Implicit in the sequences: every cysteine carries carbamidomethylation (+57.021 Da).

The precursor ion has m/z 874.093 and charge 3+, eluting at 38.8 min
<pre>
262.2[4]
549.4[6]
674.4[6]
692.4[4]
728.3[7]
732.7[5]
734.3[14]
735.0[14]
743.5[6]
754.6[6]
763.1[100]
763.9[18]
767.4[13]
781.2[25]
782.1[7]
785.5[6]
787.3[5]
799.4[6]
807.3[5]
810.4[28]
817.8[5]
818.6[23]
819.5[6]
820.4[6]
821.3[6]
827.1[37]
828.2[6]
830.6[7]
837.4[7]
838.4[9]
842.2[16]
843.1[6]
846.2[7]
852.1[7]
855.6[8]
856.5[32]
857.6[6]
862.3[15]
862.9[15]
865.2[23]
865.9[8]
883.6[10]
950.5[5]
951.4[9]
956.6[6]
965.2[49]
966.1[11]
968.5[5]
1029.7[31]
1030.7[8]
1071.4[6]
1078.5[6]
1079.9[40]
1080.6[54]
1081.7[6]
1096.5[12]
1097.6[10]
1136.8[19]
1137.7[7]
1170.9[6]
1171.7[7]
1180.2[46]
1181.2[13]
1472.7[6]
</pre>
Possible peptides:
* FNSLTEYIQGPCIGNQQSLAHSR (99%)
Formula: C112H174N34O37S | Bonds covered: 8 of 22 | Order not shown by the fragments: F1-S3, P11-R23
Peaks accounted for: 734.3 y13^2+ | 763.1 y14^2+ | 827.1 y15^2+ | 883.6 y16^2+ | 965.2 y17^2+ | 1029.7 y18^2+ | 1079.9 y19^2+ | 1136.8 y20^2+ | 692.4 b6 | 855.6 b7 | 968.5 b8 | 1096.5 b9 | 674.4 b6-H2O | 837.4 b7-H2O | 838.4 b7-NH3 | 950.5 b8-H2O | 951.4 b8-NH3 | 1078.5 b9-H2O | 781.2 y7-NH3 or y21-H2O^3+ | 1180.2 y21^2+ or b21^2+

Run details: Sample conditions: run type: standard; material: synthetic tryptic peptide pool. Instrument = Orbitrap Fusion ETD; fragmentation = CID. Fragment tolerance: 0.5 m/z. Source: synthetic peptides.